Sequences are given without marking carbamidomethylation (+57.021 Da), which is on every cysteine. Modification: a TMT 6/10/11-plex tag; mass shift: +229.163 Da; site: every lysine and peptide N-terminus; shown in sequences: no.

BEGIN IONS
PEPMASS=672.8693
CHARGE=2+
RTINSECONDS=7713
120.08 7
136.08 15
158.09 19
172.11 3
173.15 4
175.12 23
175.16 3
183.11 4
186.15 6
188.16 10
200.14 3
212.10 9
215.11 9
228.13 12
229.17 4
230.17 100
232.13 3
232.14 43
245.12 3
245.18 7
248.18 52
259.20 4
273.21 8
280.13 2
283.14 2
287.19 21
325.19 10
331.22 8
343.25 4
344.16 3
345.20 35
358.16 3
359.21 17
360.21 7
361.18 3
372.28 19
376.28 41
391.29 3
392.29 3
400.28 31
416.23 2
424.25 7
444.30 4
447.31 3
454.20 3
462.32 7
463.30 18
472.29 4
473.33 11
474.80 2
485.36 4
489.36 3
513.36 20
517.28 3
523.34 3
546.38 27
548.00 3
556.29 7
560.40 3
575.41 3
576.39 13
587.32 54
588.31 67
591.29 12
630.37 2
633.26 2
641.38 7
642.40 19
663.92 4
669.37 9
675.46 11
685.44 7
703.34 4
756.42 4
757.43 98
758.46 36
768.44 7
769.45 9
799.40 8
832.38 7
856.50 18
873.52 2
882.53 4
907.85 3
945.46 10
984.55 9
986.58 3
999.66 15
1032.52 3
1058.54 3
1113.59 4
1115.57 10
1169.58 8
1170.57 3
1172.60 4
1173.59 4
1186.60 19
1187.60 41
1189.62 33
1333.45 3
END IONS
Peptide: GLLEDVQEGR
Confidence: 0.99
Chemical formula: C54[13C]4H98N15[15N]O20
Mass error: -0.5 ppm
Explained intensity: 42%
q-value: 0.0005
From protein: Epiplakin (EPPK1, P58107)
Protein positions: 1160-1169
Measured neutral mass: 1343.724 Da
Fragment annotation: 158.09 -> y1-NH3, 175.12 -> y1, 215.11 -> y2-NH3, 230.17 -> intact tag, 232.14 -> y2, 259.20 -> a1, 287.19 -> b1, 344.16 -> y3-NH3, 358.16 -> int LED, 361.18 -> y3, 372.28 -> a2, 400.28 -> b2, 485.36 -> a3, 513.36 -> b3, 588.31 -> y5, 642.40 -> b4, 703.34 -> y6, 757.43 -> b5, 832.38 -> y7, 856.50 -> b6, 945.46 -> y8, 984.55 -> b7, 1113.59 -> b8

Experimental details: Organism of origin: Homo sapiens. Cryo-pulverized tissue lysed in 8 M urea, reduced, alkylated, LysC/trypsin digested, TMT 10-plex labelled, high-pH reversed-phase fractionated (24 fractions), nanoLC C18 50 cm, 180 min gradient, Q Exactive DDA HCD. Experimental condition: material: lung tissue; clinical group: never-smoker lung adenocarcinoma without EGFR or ALK alteration; extract: tryptic peptides, high-pH reversed-phase fraction, global proteome; fraction: 2. Proteins were proteolysed with trypsin. Spectra were acquired by HCD fragmentation; the instrument was Q Exactive.